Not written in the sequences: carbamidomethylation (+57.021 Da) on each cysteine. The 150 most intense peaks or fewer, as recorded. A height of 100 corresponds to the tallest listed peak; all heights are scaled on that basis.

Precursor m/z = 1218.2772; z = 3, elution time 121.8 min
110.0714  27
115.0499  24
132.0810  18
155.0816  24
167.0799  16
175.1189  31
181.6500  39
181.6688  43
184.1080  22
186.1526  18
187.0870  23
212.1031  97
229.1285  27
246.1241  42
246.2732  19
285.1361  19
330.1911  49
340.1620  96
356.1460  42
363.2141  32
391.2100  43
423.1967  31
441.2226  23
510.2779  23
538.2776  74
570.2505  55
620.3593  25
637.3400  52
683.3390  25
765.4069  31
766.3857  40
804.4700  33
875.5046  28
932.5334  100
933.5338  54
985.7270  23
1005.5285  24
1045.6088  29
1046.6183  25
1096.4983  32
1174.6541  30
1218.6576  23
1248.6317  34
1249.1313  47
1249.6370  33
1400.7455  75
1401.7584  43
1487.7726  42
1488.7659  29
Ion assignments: 932.53 (y9), 340.16 (internal-PNQ), 1400.75 (y13), 538.28 (internal-PGVHF), 570.25 (internal-PNQTE), 933.53 (y9+i), 637.34 (internal-PGVHFV), 1249.13 (y23^2+i), 391.21 (internal-PGVH), 1401.76 (y13+i), 246.12 (a2), 1487.77 (y14), 356.15 (internal-PEE), 1248.63 (y23^2), 1249.64 (y23^2+2i), 804.47 (y7), 175.12 (y1), 1174.65 (y11), 1045.61 (y10), 1488.77 (y14+i), 875.50 (y8), 110.07 (imm H), 1046.62 (y10+i), 620.36 (y5), 441.22 (internal-GVHF)
Ranking:
* SWPNQTEITVPGVHFVQEDSPEEIGAAIAQFVR with an M+1 precursor (prob. 90%)
Elemental formula: C164H247N43O52
Calculated monoisotopic mass: 3650.8005 Da
Cleavages seen: 10 of 32
From protein: Haloalkane dehalogenase 3 (dhaA, P9WMR9)
Location: 260-292
Organism: Mycobacterium tuberculosis
Observed mass: 3651.810 Da (M+1 peak)

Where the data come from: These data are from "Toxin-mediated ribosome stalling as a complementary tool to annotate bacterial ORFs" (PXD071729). The sample originates from Mycobacterium tuberculosis H37Rv. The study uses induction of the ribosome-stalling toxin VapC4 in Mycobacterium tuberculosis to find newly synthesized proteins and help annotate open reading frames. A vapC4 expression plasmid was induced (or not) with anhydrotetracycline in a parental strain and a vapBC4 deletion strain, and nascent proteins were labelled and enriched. Proteolysis was carried out with trypsin. What were the spectra measured on? Orbitrap Eclipse.